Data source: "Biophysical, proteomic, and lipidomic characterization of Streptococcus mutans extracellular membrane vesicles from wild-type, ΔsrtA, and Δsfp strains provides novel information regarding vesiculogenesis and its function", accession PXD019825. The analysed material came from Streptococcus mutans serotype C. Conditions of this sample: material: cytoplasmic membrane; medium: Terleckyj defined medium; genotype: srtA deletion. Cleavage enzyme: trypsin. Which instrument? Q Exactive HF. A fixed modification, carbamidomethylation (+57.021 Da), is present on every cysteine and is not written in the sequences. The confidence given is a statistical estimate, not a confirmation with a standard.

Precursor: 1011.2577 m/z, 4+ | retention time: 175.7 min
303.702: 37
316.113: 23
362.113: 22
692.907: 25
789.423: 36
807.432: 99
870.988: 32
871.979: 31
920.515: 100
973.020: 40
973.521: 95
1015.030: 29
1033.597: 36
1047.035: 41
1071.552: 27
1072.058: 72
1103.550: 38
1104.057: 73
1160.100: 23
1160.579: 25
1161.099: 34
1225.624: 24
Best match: LNHVETLILDEADEMLNM[+15.9949]GFLEDIEAIISRVPETR (0.60)
Neutral mass: 4041.002 Da
Marked peaks: {"316.113": "DEA internal", "789.423": "b7-H2O", "807.432": "b7", "920.515": "b8", "973.020": "y17²⁺", "1033.597": "b9", "1071.552": "y19-CH4SO²⁺", "1103.550": "y19²⁺", "1104.057": "y19²⁺ isotope", "1160.100": "y20²⁺", "1225.624": "y21²⁺"}